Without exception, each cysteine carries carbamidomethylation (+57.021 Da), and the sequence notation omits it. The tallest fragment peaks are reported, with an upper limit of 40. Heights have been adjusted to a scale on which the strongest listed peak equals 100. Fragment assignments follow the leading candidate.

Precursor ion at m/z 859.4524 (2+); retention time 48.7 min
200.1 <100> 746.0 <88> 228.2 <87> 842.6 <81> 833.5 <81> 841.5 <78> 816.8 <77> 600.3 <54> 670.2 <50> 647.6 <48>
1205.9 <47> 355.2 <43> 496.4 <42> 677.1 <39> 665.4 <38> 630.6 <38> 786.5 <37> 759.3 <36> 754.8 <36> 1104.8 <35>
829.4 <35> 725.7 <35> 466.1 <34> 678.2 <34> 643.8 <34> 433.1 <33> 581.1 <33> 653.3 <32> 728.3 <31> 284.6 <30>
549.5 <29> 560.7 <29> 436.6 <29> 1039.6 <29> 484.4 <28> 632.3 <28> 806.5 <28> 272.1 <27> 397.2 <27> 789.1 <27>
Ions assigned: 200.1 [a2], 228.2 [b2], 397.2 [b4-NH3], 496.4 [b5-NH3], 647.6 [y6], 653.3 [y13(2+)], 746.0 [y15(2+)], 786.5 [b8], 833.5 [y8], 1104.8 [y11], 1205.9 [y12]
Interpretation: NIADVTTAVAN[+0.9840]GDLSKK
Posterior probability: 80%
Observed mass: 1716.890 Da

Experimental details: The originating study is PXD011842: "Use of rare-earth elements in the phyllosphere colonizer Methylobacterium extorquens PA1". The specimen is from Methylorubrum extorquens PA1. The sample: strain: PA1; material: bacterial cells. Proteins were subjected to digestion with trypsin. Spectra were recorded on Orbitrap Fusion using HCD fragmentation. The fragment scans are low resolution (about ±0.5 m/z).